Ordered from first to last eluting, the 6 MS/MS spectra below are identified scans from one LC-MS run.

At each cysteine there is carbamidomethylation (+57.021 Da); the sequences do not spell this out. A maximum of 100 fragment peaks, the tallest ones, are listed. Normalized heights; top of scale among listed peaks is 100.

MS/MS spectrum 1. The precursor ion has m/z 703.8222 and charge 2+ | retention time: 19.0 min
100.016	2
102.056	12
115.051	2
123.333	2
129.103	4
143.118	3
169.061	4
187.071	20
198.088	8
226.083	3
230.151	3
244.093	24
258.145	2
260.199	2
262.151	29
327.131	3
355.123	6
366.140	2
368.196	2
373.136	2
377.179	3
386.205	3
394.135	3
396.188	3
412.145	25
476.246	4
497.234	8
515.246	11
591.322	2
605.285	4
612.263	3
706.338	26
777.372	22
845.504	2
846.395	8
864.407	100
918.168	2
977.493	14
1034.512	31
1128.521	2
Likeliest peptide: EGGEGISATEVDSR
Posterior probability: 0.99
Calculated mass: 1405.6321 Da
Protein match: Microtubule-actin cross-linking factor 1, isoforms 1/2/3/4/5 (MACF1, Q9UPN3)
Species: Homo sapiens
Order not shown by the fragments: E1-G2, S13-R14
Labelled peaks:
a1: 102.056
GG internal: 115.051
b2-H2O: 169.061
b2: 187.071
b3-H2O: 226.083
b3: 244.093
GIS internal: 258.145
y2: 262.151
b4-H2O: 355.123
b4: 373.136
y3: 377.179
b5-H2O: 412.145
y4: 476.246
y5: 605.285
b7-H2O: 612.263
y6: 706.338
y7: 777.372
y8-H2O: 846.395
y8: 864.407
y9: 977.493
y10: 1034.512

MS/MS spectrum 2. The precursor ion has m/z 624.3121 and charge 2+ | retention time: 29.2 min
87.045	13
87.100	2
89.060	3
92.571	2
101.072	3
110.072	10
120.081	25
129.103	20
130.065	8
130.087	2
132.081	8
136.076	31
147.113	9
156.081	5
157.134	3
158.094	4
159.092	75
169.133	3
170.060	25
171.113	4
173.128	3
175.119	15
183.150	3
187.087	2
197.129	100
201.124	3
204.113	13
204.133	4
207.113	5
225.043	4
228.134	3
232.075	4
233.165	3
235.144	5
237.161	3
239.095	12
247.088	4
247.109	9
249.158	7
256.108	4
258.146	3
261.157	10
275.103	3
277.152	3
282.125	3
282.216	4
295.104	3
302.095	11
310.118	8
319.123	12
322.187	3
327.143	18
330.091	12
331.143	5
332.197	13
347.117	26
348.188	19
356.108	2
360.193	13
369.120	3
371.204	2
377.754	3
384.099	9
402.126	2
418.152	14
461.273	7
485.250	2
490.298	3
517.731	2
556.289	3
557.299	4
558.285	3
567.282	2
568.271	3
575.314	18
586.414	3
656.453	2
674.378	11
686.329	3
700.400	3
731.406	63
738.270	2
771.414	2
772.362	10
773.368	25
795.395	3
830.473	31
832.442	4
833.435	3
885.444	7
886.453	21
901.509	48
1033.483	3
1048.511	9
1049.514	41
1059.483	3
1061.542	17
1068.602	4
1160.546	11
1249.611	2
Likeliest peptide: WCAVGVNLSGGK
Posterior probability: 0.99
Calculated mass: 1246.6128 Da
Protein match: C-Jun-amino-terminal kinase-interacting protein 4 (SPAG9, O60271)
Species: Homo sapiens
Order not shown by the fragments: none
Labelled peaks:
y1-H2O: 129.103
y1-NH3: 130.087
y1: 147.113
imm(W): 159.092
y2: 204.133
AVG internal: 228.134
LSG internal: 258.146
y3: 261.157
a2: 319.123
CAV internal: 331.143
b2: 347.117
y4: 348.188
b3: 418.152
y5: 461.273
y6-H2O: 557.299
y6-NH3: 558.285
y6: 575.314
y7: 674.378
y8: 731.406
y9: 830.473
y10: 901.509
y11: 1061.542

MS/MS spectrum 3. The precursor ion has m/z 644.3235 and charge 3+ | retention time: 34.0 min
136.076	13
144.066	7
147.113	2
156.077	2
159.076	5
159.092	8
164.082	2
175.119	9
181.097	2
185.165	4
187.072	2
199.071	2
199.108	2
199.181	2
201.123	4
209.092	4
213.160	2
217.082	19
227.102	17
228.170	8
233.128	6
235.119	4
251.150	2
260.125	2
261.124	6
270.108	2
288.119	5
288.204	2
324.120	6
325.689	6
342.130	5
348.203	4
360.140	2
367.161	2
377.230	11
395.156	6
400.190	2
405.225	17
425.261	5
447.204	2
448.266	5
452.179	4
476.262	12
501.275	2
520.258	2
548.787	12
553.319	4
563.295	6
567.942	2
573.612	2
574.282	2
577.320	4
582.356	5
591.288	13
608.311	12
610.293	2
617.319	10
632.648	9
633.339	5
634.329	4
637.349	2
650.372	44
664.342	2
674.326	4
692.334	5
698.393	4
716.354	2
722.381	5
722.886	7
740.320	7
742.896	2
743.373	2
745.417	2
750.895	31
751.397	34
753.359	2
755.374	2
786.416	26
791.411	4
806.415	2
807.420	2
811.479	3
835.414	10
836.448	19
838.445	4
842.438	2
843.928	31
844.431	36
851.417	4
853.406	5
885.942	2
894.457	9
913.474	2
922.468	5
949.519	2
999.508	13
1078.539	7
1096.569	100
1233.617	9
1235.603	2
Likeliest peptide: [+43.0058]-TTNAGPLHPYWPQHLR
Posterior probability: 0.90
Calculated mass: 1929.9598 Da
Protein match: 3-beta-hydroxysteroid-Delta(8),Delta(7)-isomerase (EBP, Q15125)
Species: Homo sapiens
Order not shown by the fragments: T1-N3, P6-L7
Labelled peaks:
imm(Y): 136.076
imm(W): 159.092
y1: 175.119
PY-CO internal: 233.128
HP internal: 235.119
LH internal: 251.150
PY internal: 261.124
y2: 288.204
y5++: 325.689
PLH internal: 348.203
GPLH internal: 405.225
y3: 425.261
PYW internal: 447.204
PQHL internal: 476.262
y8++: 548.787
y4: 553.319
y9++: 617.319
y5-NH3: 633.339
y5: 650.372
y11++: 722.381
y11++ M+1: 722.886
y12++: 750.895
y12++ M+1: 751.397
y13++: 786.416
b8: 835.414
y6: 836.448
y7: 999.508
y8: 1096.569
y9: 1233.617

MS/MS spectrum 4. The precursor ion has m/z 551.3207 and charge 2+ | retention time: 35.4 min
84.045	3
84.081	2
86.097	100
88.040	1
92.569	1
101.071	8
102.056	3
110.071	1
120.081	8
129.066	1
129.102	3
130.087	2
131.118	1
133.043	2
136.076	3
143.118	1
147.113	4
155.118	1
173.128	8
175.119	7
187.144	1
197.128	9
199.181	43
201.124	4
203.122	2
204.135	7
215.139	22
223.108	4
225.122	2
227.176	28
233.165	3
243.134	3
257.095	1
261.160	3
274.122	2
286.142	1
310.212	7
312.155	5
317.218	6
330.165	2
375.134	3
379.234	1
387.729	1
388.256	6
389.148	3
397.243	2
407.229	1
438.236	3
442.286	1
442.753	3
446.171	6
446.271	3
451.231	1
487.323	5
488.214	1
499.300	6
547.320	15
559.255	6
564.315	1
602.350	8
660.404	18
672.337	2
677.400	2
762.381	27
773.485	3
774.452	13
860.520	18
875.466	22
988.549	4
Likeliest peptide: LLICDVALGK
Posterior probability: 0.99
Calculated mass: 1100.6264 Da
Protein match: Protein mono-ADP-ribosyltransferase PARP4 (PARP4, Q9UKK3)
Species: Homo sapiens
Order not shown by the fragments: none
Labelled peaks:
imm(K-NH3): 84.081
imm(L/I): 86.097
imm(D): 88.040
y1-H2O: 129.102
y1-NH3: 130.087
imm(C(cam)): 133.043
y1: 147.113
a2: 199.181
y2: 204.135
b2: 227.176
IC internal: 274.122
DVA internal: 286.142
y3: 317.218
CDV internal: 375.134
y4: 388.256
ICD internal: 389.148
y8++: 438.236
CDVA internal: 446.171
y5: 487.323
ICDV internal: 488.214
y6: 602.350
y7: 762.381
y8: 875.466
y9: 988.549

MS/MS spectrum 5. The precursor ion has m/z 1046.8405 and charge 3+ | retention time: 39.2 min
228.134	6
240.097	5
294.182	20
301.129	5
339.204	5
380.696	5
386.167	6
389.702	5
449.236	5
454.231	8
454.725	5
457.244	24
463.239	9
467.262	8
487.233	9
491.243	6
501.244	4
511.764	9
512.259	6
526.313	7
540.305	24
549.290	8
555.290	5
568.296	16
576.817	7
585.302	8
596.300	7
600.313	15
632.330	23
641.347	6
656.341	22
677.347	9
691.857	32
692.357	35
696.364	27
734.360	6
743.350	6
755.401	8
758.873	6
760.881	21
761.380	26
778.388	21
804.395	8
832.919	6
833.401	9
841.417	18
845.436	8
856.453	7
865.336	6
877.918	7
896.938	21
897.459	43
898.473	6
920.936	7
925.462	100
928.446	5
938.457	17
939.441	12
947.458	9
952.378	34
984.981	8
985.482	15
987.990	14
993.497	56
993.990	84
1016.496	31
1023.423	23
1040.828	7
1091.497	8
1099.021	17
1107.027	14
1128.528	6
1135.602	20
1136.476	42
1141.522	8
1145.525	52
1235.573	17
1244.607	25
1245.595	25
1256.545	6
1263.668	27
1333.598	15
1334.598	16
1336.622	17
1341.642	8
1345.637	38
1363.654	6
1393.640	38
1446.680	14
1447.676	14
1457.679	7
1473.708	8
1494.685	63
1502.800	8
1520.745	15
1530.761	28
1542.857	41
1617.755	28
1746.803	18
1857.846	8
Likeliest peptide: RPASHQTFPLQQESGQTVECTVAQYFK with an M+1 precursor
Posterior probability: 0.90
Calculated mass: 3136.5036 Da
Protein match: Protein argonaute-2 (AGO2, Q9UKV8)
Species: Homo sapiens
Order not shown by the fragments: R1-S4, F26-K27
Labelled peaks:
y2: 294.182
PLQ internal: 339.204
b7-H2O++: 380.696
QQE internal: 386.167
b7++: 389.702
b8-H2O++: 454.231
b8-NH3++: 454.725
y3: 457.244
b8++: 463.239
PLQQ internal: 467.262
b9++: 511.764
b5: 549.290
b10++: 568.296
y4: 585.302
PLQQE internal: 596.300
b11++: 632.330
y5: 656.341
b6: 677.347
b12++: 696.364
y6: 755.401
b13++: 760.881
b7-NH3: 761.380
b7: 778.388
b14++: 804.395
b15++: 832.919
y7: 856.453
b16++: 896.938
b8: 925.462
b17-H2O++: 938.457
b17++: 947.458
b18-H2O++: 987.990
y8: 1016.496
precursor-NH3+++: 1040.828
y19++: 1107.027
b10: 1135.602
b20++: 1141.522
y9: 1145.525
y10: 1244.607
b11: 1263.668
y11: 1345.637
y23++: 1363.654
y12: 1473.708
b13: 1520.745
y14: 1617.755
y15: 1746.803
y16-NH3: 1857.846
Probably mixed in: VSWNITGTVLASSGDDGCVR/2 at m/z 1047.50, with b4 487.233, b5 600.313, y9 952.378, y12 1235.573, y13 1336.622, y14 1393.640, y15 1494.685

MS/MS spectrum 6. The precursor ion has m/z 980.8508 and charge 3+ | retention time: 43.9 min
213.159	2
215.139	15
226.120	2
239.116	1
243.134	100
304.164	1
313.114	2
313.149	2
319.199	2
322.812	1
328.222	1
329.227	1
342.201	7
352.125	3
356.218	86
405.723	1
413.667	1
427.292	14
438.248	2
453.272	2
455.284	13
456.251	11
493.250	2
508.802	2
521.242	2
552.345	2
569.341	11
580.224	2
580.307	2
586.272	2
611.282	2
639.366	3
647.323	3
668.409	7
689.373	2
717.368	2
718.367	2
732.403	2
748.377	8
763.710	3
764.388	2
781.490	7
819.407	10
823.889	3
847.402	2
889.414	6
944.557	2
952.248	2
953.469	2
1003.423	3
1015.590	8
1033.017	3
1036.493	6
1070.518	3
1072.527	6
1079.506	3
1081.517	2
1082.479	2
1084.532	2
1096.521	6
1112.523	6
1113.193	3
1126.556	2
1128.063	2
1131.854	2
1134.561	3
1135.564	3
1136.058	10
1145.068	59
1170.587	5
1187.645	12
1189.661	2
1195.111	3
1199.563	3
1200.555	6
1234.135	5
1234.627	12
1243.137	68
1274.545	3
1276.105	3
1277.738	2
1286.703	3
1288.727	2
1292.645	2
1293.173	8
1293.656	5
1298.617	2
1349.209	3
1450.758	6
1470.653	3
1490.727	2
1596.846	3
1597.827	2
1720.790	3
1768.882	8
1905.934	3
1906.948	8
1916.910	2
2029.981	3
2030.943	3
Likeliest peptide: LELVPVPQSAHGDFYVGDAYLVLHTAK with an M+1 precursor
Posterior probability: 0.90
Calculated mass: 2938.5229 Da
Protein match: Scinderin (SCIN, Q9Y6U3)
Species: Homo sapiens
Order not shown by the fragments: L1-E2, Q8-A10, G12-D13, F14-Y15, G17-D18, T25-K27
Labelled peaks:
LV internal: 213.159
a2: 215.139
PQ internal: 226.120
HT internal: 239.116
b2: 243.134
PQS internal: 313.149
y3: 319.199
a3: 328.222
ELV internal: 342.201
b3: 356.218
a4: 427.292
y4-H2O: 438.248
b4: 455.284
y4: 456.251
PQSAH internal: 521.242
b5: 552.345
y5: 569.341
PVPQSA internal: 580.307
y6: 668.409
y7: 781.490
y8: 944.557
y17++: 953.469
y9: 1015.590
y20++: 1096.521
b21-NH3++: 1128.063
y21-H2O++: 1136.058
y21++: 1145.068
y11: 1187.645
b23-NH3++: 1234.135
y23-NH3++: 1234.627
y23++: 1243.137
y12: 1286.703
y24++: 1292.645
y25++: 1349.209
y14: 1596.846
y16: 1768.882
y17: 1905.934
b18-H2O: 1906.948

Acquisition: The specimen is from Homo sapiens. How were the ions fragmented? By HCD.